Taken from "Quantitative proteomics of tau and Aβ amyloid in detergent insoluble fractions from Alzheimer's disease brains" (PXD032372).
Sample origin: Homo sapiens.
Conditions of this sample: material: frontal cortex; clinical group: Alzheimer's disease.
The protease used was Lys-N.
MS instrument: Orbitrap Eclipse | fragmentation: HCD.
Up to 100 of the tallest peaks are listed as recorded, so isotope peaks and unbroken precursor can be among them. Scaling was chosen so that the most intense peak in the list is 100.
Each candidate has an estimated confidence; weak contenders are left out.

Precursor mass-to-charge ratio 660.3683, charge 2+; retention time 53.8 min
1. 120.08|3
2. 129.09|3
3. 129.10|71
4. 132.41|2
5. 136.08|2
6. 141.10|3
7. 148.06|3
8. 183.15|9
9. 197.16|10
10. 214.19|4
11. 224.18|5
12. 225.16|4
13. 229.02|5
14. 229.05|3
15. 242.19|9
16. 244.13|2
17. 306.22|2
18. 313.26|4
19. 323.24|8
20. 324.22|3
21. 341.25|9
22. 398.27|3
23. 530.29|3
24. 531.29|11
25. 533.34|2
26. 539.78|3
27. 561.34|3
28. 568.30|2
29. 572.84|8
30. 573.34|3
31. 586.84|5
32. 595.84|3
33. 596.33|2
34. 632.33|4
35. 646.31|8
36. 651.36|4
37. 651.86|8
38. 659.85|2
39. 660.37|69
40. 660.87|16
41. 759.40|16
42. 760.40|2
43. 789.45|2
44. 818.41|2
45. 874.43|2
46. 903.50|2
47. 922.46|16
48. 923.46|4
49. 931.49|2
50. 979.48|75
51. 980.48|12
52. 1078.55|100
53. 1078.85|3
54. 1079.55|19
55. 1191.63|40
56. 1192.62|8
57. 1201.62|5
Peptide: KLVGYLDRNLE
P(correct): 99%
Mods: none; Molecular formula: C59H98N16O18; Matched intensity: 75%; Bonds covered: 9 of 10; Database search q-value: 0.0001; Neutral mass: 1318.722 Da; Order not shown by the fragments: R8-N9
Ions assigned: 136.08 [immonium Y], 148.06 [y1], 214.19 [a2], 224.18 [b2-H2O], 225.16 [b2-NH3], 242.19 [b2], 313.26 [a3], 323.24 [b3-H2O], 324.22 [b3-NH3], 341.25 [b3], 398.27 [b4], 530.29 [b9^2], 531.29 [y4], 533.34 [a5], 539.78 [y9^2], 561.34 [b5], 586.84 [b10^2], 596.33 [y10^2], 646.31 [y5], 651.36 [precursor-H2O^2], 651.86 [precursor-NH3^2], 660.37 [precursor^2], 660.87 [precursor^2 M+1], 759.40 [y6], 760.40 [y6 M+1], 789.45 [b7], 922.46 [y7], 979.48 [y8], 980.48 [y8 M+1], 1078.55 [y9], 1079.55 [y9 M+1], 1191.63 [y10]